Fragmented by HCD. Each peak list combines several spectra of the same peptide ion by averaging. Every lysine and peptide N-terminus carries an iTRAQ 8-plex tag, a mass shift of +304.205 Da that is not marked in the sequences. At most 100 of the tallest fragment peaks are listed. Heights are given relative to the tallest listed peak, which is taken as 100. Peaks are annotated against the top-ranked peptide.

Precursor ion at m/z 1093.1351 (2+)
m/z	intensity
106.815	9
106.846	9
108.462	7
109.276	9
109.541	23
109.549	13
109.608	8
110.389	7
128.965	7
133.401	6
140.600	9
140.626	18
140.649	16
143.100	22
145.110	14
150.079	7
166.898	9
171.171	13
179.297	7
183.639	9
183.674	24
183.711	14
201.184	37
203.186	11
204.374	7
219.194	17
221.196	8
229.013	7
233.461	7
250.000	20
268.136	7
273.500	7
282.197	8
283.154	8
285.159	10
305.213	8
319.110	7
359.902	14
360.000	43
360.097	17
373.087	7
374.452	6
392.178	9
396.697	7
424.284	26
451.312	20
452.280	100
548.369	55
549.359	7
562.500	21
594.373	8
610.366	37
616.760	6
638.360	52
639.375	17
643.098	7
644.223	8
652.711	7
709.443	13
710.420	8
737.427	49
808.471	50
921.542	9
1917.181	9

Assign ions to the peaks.
451.312 [y1 +K], 548.369 [y2 +P], 452.280 [b1 +F], 638.360 [b2 +W], 737.427 [b3 +V], 808.471 [b4 +A], 921.542 [b5 +L], 424.284 [a1], 610.366 [a2], 285.159 [int(GIN)], 305.213 [cleaved tag]

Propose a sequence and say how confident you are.
#1 FWVALGDGINLFPK (99%)

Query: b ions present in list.
b1, b2, b3, b4 and b5.